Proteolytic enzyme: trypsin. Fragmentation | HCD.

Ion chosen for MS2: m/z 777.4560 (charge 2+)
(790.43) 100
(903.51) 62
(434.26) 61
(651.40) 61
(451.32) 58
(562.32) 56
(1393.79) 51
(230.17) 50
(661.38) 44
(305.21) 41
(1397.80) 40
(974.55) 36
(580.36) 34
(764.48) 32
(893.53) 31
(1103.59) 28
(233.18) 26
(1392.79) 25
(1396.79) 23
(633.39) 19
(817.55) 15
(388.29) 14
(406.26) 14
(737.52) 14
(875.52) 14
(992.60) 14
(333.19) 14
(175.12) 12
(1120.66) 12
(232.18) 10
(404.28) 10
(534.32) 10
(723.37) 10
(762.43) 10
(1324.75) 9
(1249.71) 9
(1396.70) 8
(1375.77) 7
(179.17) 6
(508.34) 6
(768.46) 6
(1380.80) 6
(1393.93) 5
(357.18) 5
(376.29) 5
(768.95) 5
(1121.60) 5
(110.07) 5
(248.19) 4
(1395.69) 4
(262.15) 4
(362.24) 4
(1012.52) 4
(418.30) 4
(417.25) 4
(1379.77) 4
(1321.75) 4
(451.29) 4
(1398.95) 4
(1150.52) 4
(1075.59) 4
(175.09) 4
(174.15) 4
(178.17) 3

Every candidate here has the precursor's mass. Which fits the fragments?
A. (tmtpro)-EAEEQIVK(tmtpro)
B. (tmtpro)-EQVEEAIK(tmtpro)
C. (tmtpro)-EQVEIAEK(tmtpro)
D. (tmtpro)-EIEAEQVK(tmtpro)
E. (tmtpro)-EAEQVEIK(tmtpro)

(C)

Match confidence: 0.99
Peak labels: {"y1": 451.32, "y2": 580.36, "y3": 651.40, "y4": 764.48, "y5": 893.53, "y6": 992.60, "y7": 1120.66, "b1": 434.26, "b2": 562.32, "b3": 661.38, "b4": 790.43, "b5": 903.51, "b6": 974.55, "b7": 1103.59, "y5-18": 875.52, "a1": 406.26, "a2": 534.32, "a3": 633.39, "a4": 762.43, "a7": 1075.59, "internal QVE": 357.18, "tag ion": 305.21}